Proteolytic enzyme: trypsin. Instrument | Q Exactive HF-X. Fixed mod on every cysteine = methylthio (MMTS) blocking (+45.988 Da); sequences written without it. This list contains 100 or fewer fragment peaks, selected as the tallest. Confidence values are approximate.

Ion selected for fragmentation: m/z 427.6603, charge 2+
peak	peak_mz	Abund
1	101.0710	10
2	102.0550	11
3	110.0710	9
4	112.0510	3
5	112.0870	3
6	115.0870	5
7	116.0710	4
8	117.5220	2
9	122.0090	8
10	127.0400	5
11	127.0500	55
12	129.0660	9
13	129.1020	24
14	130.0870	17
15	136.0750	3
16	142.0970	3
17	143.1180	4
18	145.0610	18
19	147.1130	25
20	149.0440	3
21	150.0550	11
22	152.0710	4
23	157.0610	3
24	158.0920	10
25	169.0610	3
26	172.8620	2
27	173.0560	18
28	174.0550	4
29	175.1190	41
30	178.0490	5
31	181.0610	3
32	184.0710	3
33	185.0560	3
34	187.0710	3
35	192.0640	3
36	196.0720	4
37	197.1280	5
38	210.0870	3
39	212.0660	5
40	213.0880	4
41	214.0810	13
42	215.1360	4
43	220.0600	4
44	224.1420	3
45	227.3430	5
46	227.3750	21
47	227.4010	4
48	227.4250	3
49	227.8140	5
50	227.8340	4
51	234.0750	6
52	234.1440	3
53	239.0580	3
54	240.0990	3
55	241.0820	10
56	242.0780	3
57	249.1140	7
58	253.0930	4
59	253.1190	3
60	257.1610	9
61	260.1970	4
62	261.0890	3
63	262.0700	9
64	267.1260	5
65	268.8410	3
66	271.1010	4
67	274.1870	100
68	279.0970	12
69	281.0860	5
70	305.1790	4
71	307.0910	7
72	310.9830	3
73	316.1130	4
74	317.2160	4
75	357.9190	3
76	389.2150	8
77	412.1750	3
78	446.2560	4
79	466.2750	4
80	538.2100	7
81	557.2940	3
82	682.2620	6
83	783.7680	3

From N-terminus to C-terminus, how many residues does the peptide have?
It has 8 residues.

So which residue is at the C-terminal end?
R, arginine.

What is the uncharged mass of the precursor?
853.306 Da, where the mass equals 2 times (m/z − 1.00728).

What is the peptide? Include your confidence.
GDGSCDVR (98%)

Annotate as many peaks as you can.
imm. R-NH3: 112.09
a2+: 145.06
y1-NH3+: 158.09
b2+: 173.06
y1+: 175.12
b3-H2O+: 212.07
y2-NH3+: 257.16
y2+: 274.19
y3+: 389.22
y4+: 538.21
y6+: 682.26

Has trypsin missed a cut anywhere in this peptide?
No, none.

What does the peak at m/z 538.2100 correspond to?
That's y4+ at m/z 538.2100, in other words the last 4 residues (CDVR), charge 1+.

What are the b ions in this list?
b2.

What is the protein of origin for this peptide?
Filamin-A (FLNA, P21333), residues 627 to 634 (not unique: other genes encoding it, 1).